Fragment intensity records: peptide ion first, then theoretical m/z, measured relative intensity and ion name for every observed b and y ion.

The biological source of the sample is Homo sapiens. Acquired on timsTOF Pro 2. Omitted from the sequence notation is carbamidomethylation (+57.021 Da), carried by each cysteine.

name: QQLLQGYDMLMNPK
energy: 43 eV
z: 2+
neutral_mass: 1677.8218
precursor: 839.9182
mz_values: [244.166, 257.124, 358.208, 370.208, 483.293, 489.249, 602.333, 733.374, 831.436, 848.400, 1011.464, 1068.485, 1196.544, 1309.628, 1422.712]
intensity_values: [100, 47, 36, 44, 49, 82, 33, 28, 26, 35, 60, 19, 51, 57, 18]
label: ["y2", "b2", "y3", "b3", "b4", "y4", "y5", "y6", "b7", "y7", "y8", "y9", "y10", "y11", "y12"]

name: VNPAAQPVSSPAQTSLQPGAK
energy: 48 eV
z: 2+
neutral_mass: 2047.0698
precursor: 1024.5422
mz_values: [372.224, 581.304, 700.399, 864.457, 951.489, 1097.595, 1247.638, 1467.780]
intensity_values: [67, 53, 92, 74, 100, 53, 33, 37]
label: ["y4", "b6", "y7", "b9", "b10", "y11", "b13", "y15"]

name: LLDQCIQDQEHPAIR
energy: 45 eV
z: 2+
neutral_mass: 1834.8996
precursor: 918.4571
mz_values: [342.202, 456.293, 470.261, 593.352, 630.292, 722.394, 743.376, 850.453, 871.434, 965.480, 986.461, 1093.538, 1206.623, 1243.562, 1366.653, 1380.621, 1494.712]
intensity_values: [44, 100, 27, 29, 45, 65, 29, 34, 49, 26, 15, 39, 23, 44, 23, 3, 19]
label: ["b3", "y4", "b4", "y5", "b5", "y6", "b6", "y7", "b7", "y8", "b8", "y9", "y10", "b10", "y11", "b11", "y12"]

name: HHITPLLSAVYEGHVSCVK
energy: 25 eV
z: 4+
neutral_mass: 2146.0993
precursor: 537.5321
mz_values: [247.126, 275.125, 293.658, 350.200, 388.209, 406.742, 450.259, 458.221, 485.777, 489.257, 493.244, 539.753, 589.287, 592.312, 624.806, 668.322, 699.394, 724.864, 729.371, 778.404, 781.406, 786.393, 812.478, 829.932, 899.510, 915.435, 970.547, 1069.615, 1078.499, 1177.567]
intensity_values: [23, 26, 24, 21, 15, 28, 30, 24, 18, 28, 14, 39, 51, 12, 41, 100, 42, 36, 8, 24, 13, 17, 12, 17, 10, 8, 10, 17, 5, 14]
label: ["y4++", "b2", "b5++", "b6++", "b3", "b7++", "b8++", "y8++", "b9++", "b4", "y4", "y9++", "y10++", "y5", "y11++", "y12++", "b6", "y13++", "y6", "b14++", "y14++", "y7", "b7", "y15++", "b8", "y8", "b9", "b10", "y9", "y10"]

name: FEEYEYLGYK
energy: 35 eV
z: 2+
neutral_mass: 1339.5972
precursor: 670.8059
mz_values: [277.118, 367.198, 406.161, 480.282, 643.345, 698.267, 772.388, 935.451, 1064.494, 1193.536]
intensity_values: [100, 41, 66, 70, 72, 65, 45, 80, 52, 41]
label: ["b2", "y3", "b3", "y4", "y5", "b5", "y6", "y7", "y8", "y9"]

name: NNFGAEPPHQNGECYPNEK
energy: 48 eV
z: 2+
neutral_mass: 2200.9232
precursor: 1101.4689
mz_values: [433.183, 487.251, 633.263, 650.314, 730.315, 810.345, 996.409, 1092.486, 1206.529, 1238.511, 1569.675]
intensity_values: [38, 74, 61, 39, 42, 100, 42, 32, 39, 23, 39]
label: ["b4", "y4", "b6", "y5", "b7", "y6", "y8", "b10", "b11", "y10", "y13"]

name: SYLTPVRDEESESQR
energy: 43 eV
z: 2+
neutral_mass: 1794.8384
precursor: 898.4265
mz_values: [251.103, 364.187, 390.210, 606.284, 735.327, 817.457, 864.369, 932.484, 979.396, 1190.569, 1406.643, 1493.675]
intensity_values: [42, 50, 53, 38, 100, 23, 57, 25, 33, 44, 37, 81]
label: ["b2", "b3", "y3", "y5", "y6", "b7", "y7", "b8", "y8", "b10", "b12", "b13"]

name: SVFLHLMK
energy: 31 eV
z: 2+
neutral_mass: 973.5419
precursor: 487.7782
mz_values: [391.237, 528.296, 584.319, 641.380, 697.403, 788.449, 828.444]
intensity_values: [57, 100, 99, 84, 50, 88, 43]
label: ["y3", "y4", "b5", "y5", "b6", "y6", "b7"]